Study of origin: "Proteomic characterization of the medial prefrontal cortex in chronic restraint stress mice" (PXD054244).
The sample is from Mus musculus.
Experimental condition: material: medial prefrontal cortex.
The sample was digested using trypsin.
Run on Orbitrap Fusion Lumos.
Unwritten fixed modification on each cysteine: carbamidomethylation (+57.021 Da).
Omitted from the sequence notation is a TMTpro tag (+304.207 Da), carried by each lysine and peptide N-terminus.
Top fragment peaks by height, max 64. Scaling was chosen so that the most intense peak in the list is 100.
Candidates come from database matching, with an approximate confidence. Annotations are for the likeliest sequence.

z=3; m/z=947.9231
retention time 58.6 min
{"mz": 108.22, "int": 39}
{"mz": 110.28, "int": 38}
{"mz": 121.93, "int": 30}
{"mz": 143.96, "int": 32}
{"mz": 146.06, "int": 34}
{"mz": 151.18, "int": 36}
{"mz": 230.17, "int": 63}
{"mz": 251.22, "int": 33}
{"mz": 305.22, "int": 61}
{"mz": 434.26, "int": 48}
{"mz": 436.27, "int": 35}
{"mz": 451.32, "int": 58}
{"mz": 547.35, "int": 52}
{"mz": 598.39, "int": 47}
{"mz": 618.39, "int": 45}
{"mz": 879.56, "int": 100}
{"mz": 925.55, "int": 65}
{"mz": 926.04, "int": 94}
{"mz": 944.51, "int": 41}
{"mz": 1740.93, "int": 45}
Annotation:
m/z 451.32: y1 +K
m/z 598.39: y2 +F
m/z 879.56: y5 +PAL
m/z 434.26: b1 +E
m/z 547.35: b2 +L
m/z 618.39: b3 +A
m/z 925.55: b11++
m/z 305.22: whole tag
m/z 926.04: b11++ isotope
Matches:
#1 ELALTEKDIIDLPALFK | strong, 90%
PTMs: only the fixed ones; Formula: C114[13C]21H224N22[15N]6O36; Mass error: +13.7 ppm; Matched intensity: 57%; Cleavages seen: 7 of 16; Protein: Protein-arginine deiminase type-2 (Padi2, Q08642); Location: 566-582; Protein's organism: Mus musculus